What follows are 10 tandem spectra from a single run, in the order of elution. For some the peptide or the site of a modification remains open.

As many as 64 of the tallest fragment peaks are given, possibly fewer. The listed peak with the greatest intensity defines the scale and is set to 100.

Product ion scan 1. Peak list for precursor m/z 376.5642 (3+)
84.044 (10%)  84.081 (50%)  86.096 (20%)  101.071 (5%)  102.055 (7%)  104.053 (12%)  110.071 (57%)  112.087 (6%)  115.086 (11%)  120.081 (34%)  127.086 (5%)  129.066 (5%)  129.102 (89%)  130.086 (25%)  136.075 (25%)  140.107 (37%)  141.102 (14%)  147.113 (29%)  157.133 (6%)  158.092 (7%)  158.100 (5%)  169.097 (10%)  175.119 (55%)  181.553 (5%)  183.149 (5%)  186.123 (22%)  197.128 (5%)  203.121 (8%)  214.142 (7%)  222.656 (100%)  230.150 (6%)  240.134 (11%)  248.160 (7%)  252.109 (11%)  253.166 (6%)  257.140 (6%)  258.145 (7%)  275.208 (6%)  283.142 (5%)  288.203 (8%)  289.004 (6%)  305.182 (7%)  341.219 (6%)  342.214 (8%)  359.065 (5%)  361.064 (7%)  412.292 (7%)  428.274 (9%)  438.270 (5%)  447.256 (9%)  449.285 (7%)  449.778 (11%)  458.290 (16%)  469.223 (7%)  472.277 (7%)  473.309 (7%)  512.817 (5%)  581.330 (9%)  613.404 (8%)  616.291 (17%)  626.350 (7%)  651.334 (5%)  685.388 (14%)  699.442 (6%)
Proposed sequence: VKK(+56.03)PATAAGTK
Reliability: very low
Lower-ranked matches: VK(+56.03)KPATAAGTK [very low]
The doubt is over which residue is modified.
Peak labels, taking the likeliest candidate:
- y1-H2O, 129.10
- imm K-NH3, 84.08
- y1, 147.11
- y1-NH3, 130.09
- y5, 447.26
- y2, 248.16
- y3, 305.18
- b3, 412.29
- y2-H2O, 230.15
- b6++, 341.22

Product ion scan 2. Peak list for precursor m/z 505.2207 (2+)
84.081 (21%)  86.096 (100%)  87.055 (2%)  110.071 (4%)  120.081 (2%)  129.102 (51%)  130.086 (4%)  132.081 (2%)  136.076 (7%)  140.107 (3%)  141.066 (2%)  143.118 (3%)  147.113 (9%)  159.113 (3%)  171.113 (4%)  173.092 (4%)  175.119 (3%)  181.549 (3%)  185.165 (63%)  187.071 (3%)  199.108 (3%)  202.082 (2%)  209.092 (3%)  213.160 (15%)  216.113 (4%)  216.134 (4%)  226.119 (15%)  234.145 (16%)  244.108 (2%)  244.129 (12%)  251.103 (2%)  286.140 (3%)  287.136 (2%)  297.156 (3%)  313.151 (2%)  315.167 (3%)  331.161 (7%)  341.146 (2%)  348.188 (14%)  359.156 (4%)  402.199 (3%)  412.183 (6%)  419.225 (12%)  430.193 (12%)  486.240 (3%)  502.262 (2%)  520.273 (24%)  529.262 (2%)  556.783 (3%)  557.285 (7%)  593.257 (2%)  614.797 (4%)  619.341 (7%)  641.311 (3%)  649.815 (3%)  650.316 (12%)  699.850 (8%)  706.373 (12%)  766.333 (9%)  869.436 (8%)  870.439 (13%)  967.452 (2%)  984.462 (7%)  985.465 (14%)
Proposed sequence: SGDSQDAGGSK picked at isotope +1
Reliability: low
Lower-ranked matches: -
Peak labels:
- y1-H2O, 129.10
- imm K-NH3, 84.08
- y2, 234.15
- y4, 348.19
- y5, 419.23
- y1, 147.11
- y4-NH3, 331.16
- y1-NH3, 130.09
- y2-H2O, 216.13
- y5-NH3, 402.20

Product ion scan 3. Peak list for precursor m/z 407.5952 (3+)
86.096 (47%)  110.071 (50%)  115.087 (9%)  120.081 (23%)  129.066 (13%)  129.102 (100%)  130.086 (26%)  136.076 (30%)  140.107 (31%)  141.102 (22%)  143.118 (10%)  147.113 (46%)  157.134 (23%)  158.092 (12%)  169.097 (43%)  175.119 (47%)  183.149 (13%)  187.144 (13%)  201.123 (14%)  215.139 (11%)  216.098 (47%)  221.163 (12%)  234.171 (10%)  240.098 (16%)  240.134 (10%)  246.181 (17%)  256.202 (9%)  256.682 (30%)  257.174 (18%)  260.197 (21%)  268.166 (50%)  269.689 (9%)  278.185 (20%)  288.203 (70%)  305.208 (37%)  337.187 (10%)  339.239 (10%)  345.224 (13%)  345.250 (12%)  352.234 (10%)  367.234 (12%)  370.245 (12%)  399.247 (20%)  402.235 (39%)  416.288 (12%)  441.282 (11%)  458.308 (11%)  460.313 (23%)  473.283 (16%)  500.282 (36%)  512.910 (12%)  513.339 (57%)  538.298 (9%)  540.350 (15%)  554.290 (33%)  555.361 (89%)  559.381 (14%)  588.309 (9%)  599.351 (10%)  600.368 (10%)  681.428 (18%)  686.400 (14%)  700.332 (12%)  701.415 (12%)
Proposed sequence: GKK(+56.03)VAPAPAVVK
Reliability: medium
Lower-ranked matches: GK(+56.03)KVAPAPAVVK [very low]
The doubt is over which residue is modified.
Peak labels, taking the likeliest candidate:
- y1-H2O, 129.10
- y5, 513.34
- y1, 147.11
- b2-NH3, 169.10
- y1-NH3, 130.09
- y5++, 257.17
- y7, 681.43
- y2, 246.18
- b5, 540.35
- y4, 416.29
- b3, 370.25
- y3, 345.25
- b3-H2O, 352.23

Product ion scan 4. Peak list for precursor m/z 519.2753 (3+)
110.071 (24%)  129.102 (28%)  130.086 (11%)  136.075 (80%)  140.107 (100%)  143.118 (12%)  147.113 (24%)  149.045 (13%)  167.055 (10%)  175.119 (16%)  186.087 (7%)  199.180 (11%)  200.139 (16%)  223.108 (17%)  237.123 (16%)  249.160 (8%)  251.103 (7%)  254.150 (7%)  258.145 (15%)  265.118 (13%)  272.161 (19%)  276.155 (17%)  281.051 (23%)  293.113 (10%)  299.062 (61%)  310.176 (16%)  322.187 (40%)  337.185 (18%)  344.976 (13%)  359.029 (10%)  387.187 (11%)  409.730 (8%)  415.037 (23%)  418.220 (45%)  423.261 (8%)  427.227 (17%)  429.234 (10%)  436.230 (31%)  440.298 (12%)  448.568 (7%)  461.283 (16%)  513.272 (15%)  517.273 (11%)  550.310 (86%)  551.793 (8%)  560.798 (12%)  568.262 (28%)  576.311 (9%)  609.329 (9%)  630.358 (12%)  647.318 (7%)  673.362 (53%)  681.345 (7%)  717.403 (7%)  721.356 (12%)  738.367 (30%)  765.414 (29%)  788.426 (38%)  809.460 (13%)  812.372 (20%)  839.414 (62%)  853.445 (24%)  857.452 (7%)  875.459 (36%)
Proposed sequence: HK(+56.03)NPK(+56.03)TGIYEEK
Reliability: fairly high
Lower-ranked matches: -
Peak labels:
- imm Y, 136.08
- y7, 839.41
- b3-H2O, 418.22
- b2, 322.19
- b3, 436.23
- y6, 738.37
- y4, 568.26
- y1-H2O, 129.10
- imm H, 110.07
- y1, 147.11
- internal TGI, 272.16
- y2, 276.16
- y2-H2O, 258.15
- precursor-H2O+++, 513.27
- y9++, 560.80
- y1-NH3, 130.09
- y3-H2O, 387.19
- b7-H2O++, 429.23
- b9++, 576.31
- y9-H2O++, 551.79
- b6++, 409.73
- y5, 681.35
- b5, 717.40
- internal TGI-H2O, 254.15

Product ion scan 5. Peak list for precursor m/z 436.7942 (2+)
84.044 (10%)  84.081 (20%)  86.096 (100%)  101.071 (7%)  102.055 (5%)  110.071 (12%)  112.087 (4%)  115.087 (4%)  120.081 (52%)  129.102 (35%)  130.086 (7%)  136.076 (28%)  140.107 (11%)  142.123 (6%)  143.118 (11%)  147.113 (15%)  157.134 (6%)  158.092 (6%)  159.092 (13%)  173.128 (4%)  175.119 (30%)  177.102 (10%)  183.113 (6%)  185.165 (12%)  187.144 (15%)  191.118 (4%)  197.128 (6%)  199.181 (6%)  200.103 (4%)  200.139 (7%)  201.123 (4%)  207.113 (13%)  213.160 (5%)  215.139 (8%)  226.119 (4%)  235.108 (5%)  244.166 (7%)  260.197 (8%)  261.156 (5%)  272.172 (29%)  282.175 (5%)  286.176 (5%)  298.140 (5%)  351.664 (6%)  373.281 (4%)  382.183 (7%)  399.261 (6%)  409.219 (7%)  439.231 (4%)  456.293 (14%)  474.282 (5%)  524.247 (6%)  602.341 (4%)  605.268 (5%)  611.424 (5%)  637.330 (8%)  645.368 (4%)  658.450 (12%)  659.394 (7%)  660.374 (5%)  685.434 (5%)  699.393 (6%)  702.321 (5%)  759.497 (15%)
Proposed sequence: ITTK(+56.03)LLK
Reliability: medium
Lower-ranked matches: -
Peak labels:
- imm L/I, 86.10
- y1-H2O, 129.10
- imm K-NH3, 84.08
- y6, 759.50
- y1, 147.11
- a2, 187.14
- y5, 658.45
- b2, 215.14
- y2, 260.20
- y1-NH3, 130.09
- b2-H2O, 197.13
- internal TK(+56.03)L, 399.26
- y3, 373.28

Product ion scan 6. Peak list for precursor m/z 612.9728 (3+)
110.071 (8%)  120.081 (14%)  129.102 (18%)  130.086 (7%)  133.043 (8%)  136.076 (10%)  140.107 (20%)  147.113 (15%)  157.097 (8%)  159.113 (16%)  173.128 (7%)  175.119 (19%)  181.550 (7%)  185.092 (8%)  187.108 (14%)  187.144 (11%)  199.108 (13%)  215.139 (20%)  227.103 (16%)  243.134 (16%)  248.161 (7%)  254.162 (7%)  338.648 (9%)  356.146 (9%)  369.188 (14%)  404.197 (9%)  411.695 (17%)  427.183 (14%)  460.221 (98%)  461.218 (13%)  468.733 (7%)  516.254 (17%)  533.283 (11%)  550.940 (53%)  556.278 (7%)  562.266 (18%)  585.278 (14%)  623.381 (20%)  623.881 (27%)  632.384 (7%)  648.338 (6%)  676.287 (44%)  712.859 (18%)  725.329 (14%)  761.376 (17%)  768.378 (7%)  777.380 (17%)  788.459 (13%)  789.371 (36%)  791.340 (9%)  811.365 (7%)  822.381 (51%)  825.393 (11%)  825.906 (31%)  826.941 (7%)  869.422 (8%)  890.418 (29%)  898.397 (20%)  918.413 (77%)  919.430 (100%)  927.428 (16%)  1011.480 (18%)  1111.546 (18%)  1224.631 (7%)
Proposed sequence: VSPEEAIK(+56.03)C(+57.02)EDKFTK
Reliability: fairly high
Lower-ranked matches: VSPEEAIKC(+57.02)EDK(+56.03)FTK [very low]
The doubt is over which residue is modified.
Peak labels, taking the likeliest candidate:
- y13+++, 550.94
- y13++, 825.91
- y8, 1111.55
- y1-H2O, 129.10
- y11++, 712.86
- y12++, 777.38
- a2, 159.11
- y7, 927.43
- y1, 147.11
- imm F, 120.08
- b2, 187.11
- imm C(cam), 133.04
- y14++, 869.42
- y1-NH3, 130.09
- y12-H2O++, 768.38
- y8++, 556.28
- y2, 248.16
- y9, 1224.63
- y10++, 648.34

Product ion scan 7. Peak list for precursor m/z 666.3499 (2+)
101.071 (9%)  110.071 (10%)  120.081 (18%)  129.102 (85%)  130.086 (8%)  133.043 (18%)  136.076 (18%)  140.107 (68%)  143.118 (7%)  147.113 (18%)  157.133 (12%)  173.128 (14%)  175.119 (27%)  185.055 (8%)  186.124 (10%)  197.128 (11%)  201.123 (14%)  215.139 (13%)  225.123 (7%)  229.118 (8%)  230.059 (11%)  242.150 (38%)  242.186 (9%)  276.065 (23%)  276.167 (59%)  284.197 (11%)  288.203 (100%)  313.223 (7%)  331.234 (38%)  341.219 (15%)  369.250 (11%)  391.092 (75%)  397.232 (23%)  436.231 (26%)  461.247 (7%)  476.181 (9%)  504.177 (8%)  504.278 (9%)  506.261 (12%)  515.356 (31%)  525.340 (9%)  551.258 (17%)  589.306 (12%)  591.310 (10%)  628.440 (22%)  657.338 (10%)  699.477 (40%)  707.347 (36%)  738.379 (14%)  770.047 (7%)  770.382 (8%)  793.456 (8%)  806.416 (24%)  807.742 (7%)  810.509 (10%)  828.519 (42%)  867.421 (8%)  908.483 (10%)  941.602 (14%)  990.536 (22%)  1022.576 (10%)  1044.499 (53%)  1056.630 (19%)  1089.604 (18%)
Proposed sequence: C(+57.02)DDLEALK(+56.03)K(+56.03)K
Reliability: fairly high
Lower-ranked matches: -
Peak labels:
- y1-H2O, 129.10
- b3, 391.09
- y6, 828.52
- y5, 699.48
- y2, 331.23
- y3, 515.36
- b2, 276.07
- y4, 628.44
- y8, 1056.63
- y1, 147.11
- a1, 133.04
- y7, 941.60
- internal ALK(+56.03), 369.25
- precursor-H2O++, 657.34
- y6-H2O, 810.51
- a4, 476.18
- b4, 504.18
- y1-NH3, 130.09
- y2-H2O, 313.22

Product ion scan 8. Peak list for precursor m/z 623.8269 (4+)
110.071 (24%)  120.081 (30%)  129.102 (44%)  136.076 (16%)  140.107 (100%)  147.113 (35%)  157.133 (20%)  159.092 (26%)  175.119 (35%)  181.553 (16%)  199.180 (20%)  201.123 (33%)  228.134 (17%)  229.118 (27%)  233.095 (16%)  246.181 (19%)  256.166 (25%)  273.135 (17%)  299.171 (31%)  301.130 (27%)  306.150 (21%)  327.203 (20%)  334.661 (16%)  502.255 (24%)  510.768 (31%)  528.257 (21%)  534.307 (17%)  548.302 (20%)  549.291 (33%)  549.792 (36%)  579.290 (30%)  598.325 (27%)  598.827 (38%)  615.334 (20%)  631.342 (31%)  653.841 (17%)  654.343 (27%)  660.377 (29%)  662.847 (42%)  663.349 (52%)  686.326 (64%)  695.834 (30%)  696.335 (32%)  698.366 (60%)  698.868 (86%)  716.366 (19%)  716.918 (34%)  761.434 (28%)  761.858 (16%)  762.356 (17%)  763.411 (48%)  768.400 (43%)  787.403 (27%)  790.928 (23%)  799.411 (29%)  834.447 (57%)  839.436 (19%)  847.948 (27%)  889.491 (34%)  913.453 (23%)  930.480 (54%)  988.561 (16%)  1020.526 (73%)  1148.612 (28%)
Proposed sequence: HYGGLTGLNK(+56.03)AETAAK(+56.03)HGEAQVK
Reliability: fairly high
Lower-ranked matches: -
Peak labels:
- y13++ iso1, 698.87
- b7, 686.33
- y13++, 698.37
- y12++ iso1, 663.35
- y1-H2O, 129.10
- y7, 768.40
- y12++, 662.85
- y11++ iso1, 598.83
- b10++ iso1, 549.79
- y1, 147.11
- b10++, 549.29
- y6, 631.34
- internal AQV, 299.17
- b8, 799.41
- y12-H2O++ iso1, 654.34
- y11++, 598.33
- b2, 301.13
- imm H, 110.07
- b9, 913.45
- b5, 528.26
- b6-H2O++, 306.15
- internal AAK(+56.03), 327.20
- y2, 246.18
- y12-H2O++, 653.84
- internal GGL, 228.13
- a2, 273.14
- b7-H2O++, 334.66
- imm Y, 136.08

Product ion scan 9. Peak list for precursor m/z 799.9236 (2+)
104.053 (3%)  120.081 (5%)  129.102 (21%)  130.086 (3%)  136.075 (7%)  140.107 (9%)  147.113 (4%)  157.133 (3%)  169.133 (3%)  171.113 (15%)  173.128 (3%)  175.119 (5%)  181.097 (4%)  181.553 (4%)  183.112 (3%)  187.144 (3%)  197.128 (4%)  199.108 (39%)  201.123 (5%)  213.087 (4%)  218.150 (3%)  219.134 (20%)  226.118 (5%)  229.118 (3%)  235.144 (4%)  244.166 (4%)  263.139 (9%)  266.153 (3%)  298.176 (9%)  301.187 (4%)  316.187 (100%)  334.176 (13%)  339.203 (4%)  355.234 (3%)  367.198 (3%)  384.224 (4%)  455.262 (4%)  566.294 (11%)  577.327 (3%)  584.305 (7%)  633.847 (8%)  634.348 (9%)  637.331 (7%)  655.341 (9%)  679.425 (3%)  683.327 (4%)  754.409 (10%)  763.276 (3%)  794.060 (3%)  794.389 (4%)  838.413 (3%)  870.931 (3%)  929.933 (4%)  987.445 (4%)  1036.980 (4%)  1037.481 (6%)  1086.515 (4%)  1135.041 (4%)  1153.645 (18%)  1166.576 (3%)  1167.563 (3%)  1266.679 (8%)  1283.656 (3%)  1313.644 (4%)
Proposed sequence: EAAQK(+56.03)AVNSATGVPTV
Reliability: low
Lower-ranked matches: -
Peak labels:
- y3, 316.19
- y2, 219.13
- b5-H2O, 566.29
- b7, 754.41
- b6, 655.34
- y3-H2O, 298.18
- b6-H2O, 637.33
- b5, 584.31
- y2-H2O, 201.12
- internal AQK(+56.03), 384.22
- internal AAQK(+56.03), 455.26
- b13, 1283.66
- internal K(+56.03)AV, 355.23
- b12-NH3, 1167.56
- b12-H2O, 1166.58

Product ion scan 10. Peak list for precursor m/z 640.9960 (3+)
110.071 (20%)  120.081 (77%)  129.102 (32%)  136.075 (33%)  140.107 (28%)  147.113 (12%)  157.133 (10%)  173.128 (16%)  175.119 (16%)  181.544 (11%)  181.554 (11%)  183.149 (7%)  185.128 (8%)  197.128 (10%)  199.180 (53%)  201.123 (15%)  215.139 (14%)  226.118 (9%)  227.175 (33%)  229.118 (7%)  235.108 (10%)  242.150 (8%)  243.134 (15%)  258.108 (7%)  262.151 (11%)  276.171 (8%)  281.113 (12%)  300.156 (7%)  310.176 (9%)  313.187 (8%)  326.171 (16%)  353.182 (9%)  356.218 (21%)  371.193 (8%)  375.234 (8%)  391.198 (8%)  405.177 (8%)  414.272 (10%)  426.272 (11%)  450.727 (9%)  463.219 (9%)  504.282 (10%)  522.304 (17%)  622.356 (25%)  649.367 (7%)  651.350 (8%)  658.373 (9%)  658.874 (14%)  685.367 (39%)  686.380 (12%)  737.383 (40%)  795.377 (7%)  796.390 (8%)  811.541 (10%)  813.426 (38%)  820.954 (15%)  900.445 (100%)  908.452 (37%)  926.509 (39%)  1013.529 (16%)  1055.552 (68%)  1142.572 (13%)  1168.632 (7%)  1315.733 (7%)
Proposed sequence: FKDIFQEIYDK(+56.03)QYK
Reliability: fairly high
Lower-ranked matches: -
Peak labels:
- y6, 900.45
- imm F, 120.08
- y5, 737.38
- b7, 908.45
- imm Y, 136.08
- y1-H2O, 129.10
- y4, 622.36
- y7, 1013.53
- y8, 1142.57
- y1, 147.11
- b4, 504.28
- internal YDK(+56.03), 463.22
- internal QEI-H2O, 353.18
- y6++, 450.73
- y2, 310.18
- b2, 276.17
- internal QEI, 371.19
- b5, 651.35
- internal FQE, 405.18
- b3, 391.20

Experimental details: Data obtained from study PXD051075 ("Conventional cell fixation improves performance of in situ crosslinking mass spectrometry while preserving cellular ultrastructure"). The study's record names Escherichia coli and Homo sapiens. Recorded for this sample: strain: A549; material: cells; treatment: no fixation; dose: 1 mM labeling reagent; time: 30 min labeling; medium: Ham's F-12K with 10% FBS. Enzyme used for proteolysis: trypsin. Fragmentation was carried out by HCD, with Orbitrap Eclipse as the instrument.